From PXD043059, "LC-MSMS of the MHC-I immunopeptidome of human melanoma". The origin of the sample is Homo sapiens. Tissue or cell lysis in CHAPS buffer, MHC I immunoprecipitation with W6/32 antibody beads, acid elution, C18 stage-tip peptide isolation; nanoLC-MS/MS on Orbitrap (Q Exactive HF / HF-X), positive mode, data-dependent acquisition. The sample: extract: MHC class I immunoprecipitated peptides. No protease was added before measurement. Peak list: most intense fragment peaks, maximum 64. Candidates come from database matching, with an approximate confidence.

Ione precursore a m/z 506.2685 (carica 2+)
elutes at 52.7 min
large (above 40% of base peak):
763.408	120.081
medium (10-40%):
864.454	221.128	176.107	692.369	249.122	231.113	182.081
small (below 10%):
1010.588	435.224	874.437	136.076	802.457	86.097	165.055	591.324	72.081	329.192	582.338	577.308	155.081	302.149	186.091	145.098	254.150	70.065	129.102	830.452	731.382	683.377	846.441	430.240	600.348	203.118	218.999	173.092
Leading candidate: FTATRPGVY (confident)
Elemental formula: C47H70N12O13
Mass error: +3.9 ppm
Share of listed intensity explained: 83%
Bond coverage: 7 of 8
Precursor neutral mass: 1010.522 Da
Peak identities: 763.41: y7, 120.08: imm(F), 864.45: y8, 221.13: a2, 692.37: y6, 249.12: b2, 231.11: b2-H2O, 182.08: y1, 435.22: y4, 136.08: imm(Y), 802.46: a8, 591.32: y5, 72.08: imm(V), 329.19: int. ATR, 577.31: b5, 155.08: int. PG, 302.15: b3-H2O, 145.10: int. TA-CO, 254.15: int. PGV, 70.07: imm(P), 830.45: b8, 731.38: b7, 846.44: y8-H2O, 430.24: int. TATR, 173.09: int. TA